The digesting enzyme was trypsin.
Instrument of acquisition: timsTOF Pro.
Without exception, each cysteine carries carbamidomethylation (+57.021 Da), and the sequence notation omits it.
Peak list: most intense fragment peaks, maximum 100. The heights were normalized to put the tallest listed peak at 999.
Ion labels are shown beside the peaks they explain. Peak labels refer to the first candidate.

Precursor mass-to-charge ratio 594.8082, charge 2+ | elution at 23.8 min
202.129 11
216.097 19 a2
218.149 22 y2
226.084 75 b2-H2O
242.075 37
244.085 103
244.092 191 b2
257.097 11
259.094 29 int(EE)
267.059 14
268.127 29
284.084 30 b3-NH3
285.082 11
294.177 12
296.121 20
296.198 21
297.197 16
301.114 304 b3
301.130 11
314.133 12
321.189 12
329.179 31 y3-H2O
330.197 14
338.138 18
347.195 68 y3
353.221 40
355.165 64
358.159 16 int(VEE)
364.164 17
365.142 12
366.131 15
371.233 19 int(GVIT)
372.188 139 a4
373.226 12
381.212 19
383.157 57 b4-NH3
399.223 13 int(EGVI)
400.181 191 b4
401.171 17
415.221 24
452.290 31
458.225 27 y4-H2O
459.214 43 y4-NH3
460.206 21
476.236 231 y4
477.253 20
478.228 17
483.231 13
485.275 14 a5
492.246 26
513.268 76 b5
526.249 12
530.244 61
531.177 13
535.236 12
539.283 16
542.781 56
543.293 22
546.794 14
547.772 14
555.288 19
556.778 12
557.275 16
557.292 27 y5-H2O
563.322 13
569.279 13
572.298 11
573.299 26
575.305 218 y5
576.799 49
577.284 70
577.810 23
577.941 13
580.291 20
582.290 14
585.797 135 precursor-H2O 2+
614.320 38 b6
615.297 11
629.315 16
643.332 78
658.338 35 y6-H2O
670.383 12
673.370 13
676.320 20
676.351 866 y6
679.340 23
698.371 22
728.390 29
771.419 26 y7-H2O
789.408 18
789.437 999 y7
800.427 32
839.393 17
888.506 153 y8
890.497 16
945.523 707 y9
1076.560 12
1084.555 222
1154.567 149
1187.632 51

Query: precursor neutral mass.
Result 1187.602 Da; calc: (m/z − 1.00728) × 2.

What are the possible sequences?
1. NEGVITVEEAK, probability 0.99

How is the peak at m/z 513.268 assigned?
At m/z 513.268: b5, corresponding to the first 5 residues (NEGVI), charge 1+.

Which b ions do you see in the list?
b2, b3, b4, b5 and b6.